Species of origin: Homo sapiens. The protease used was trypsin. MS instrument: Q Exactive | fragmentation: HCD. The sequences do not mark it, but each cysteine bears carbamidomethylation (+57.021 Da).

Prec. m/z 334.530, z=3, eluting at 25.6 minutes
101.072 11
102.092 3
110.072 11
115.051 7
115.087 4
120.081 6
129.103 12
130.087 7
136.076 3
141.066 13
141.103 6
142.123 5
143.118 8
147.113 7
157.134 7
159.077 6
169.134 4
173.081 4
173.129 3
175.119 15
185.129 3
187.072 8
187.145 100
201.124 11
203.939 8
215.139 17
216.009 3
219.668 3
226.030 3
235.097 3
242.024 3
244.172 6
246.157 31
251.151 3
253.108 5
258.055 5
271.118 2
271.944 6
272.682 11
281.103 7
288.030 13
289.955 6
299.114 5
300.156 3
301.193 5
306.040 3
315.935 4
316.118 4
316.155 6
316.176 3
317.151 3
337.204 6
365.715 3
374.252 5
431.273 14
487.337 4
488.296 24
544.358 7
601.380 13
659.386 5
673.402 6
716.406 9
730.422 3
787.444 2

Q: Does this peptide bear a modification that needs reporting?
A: Yes - a diglycine remnant of ubiquitin on K6.

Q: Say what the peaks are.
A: 175.119 [y1 +R], 246.157 [y2 +A], 488.296 [y3 +K(gg)], 601.380 [y4 +I], 301.193 [y4^2], 716.406 [y5 +D], 787.444 [y6 +A], 215.139 [b2 +TL], 187.145 [a2], 157.134 [int LA-28], 159.077 [int AD-28], 185.129 [int LA], 187.072 [int AD], 300.156 [int LAD]

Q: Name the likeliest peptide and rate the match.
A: TLADIK(gg)AR
Conf.: 0.99

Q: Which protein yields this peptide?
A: Polycomb group protein ASXL1 (ASXL1, Q8IXJ9), residues 613 to 620 (other genes whose proteins hold it: 1).

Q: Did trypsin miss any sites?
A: Count: 0.

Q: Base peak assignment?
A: The annotation at m/z 187.145 is a2, which stands for the first 2 residues (TL), charge 1+, minus CO.

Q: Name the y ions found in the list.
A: y1, y2, y3, y4, y5 and y6.